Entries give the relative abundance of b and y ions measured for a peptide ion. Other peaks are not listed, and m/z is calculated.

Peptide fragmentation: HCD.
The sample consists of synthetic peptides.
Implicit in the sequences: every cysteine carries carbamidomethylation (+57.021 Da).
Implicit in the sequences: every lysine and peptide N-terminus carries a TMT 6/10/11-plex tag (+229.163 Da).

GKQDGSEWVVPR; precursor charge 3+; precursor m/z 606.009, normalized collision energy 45
175.119 42 y1
272.172 53 y2
287.192 9 b1
322.728 4 b2(2+)
371.240 15 y3
386.758 3 b3(2+)
444.271 49 b4(2+)
470.309 12 y4
472.782 8 b5(2+)
516.298 25 b6(2+)
580.819 100 b7(2+)
644.450 2 b2
656.388 26 y5
673.859 17 b8(2+)
723.393 3 b9(2+)
785.430 4 y6
821.454 2 b11(2+)
872.462 5 y7
887.535 5 b4
929.484 51 y8
1031.589 3 b6
1044.511 7 y9
1160.631 13 b7
1172.569 6 y10

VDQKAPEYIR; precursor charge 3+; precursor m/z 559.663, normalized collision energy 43
175.119 100 y1
288.203 6 y2
329.239 22 b1
444.266 66 b2
451.266 28 y3
465.295 31 b4(2+)
500.813 46 b5(2+)
549.340 5 b6(2+)
553.332 2 y7(2+)
572.324 10 b3
580.309 3 y4
613.861 56 b7(2+)
617.361 21 y8(2+)
674.875 7 y9(2+)
677.362 21 y5
695.393 8 b8(2+)
748.399 12 y6

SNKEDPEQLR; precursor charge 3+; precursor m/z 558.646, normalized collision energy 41
175.119 19 y1
288.203 2 y2
317.202 3 b1
394.755 4 b3(2+)
416.262 10 y3
431.245 3 b2
459.276 8 b4(2+)
516.790 96 b5(2+)
565.316 3 b6(2+)
629.838 16 b7(2+)
642.357 100 y5
679.367 2 y9(2+)
693.867 6 b8(2+)
750.409 3 b9(2+)
757.384 2 y6
886.427 2 y7
1032.573 1 b5

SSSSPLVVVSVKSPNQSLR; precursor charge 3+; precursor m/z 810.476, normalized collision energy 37
175.119 63 y1
288.203 5 y2
317.202 17 b1
375.235 8 y3
404.234 11 b2
491.266 14 b3
578.298 58 b4
579.843 10 y8(2+)
629.377 16 y9(2+)
672.893 27 y10(2+)
714.389 31 y6
722.428 22 y11(2+)
771.962 14 y12(2+)
788.435 100 b6
801.421 67 y7
815.003 30 b12(2+)
821.496 9 y13(2+)
858.519 21 b13(2+)
887.504 67 b7
926.565 22 y15(2+)
986.572 36 b8
1057.113 9 y18(2+)
1071.612 11 b17(2+)
1085.640 12 b9
1128.154 14 b18(2+)
1158.679 27 y8
1172.672 11 b10
1257.748 13 y9
1344.780 42 y10
1443.848 27 y11
1542.917 15 y12

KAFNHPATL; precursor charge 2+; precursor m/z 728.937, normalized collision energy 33
233.150 12 y2
304.187 3 y3
401.239 35 y4
460.292 16 b4(2+)
528.821 100 b5(2+)
538.298 5 y5
577.348 18 b6(2+)
587.428 6 b1
612.866 57 b7(2+)
652.341 2 y6
658.465 3 b2
663.390 17 b8(2+)
805.534 4 b3
870.447 2 y8
919.577 22 b4
1056.635 43 b5

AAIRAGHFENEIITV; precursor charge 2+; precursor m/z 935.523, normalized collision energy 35
110.071 1 imm H
219.134 5 y2
301.207 7 b1
372.244 3 b2
453.777 2 b7(2+)
485.328 2 b3
527.311 3 b8(2+)
591.833 9 b9(2+)
648.854 24 b10(2+)
713.375 100 b11(2+)
769.917 30 b12(2+)
826.460 8 b13(2+)
876.983 1 b14(2+)
906.547 2 b7
1425.744 3 b11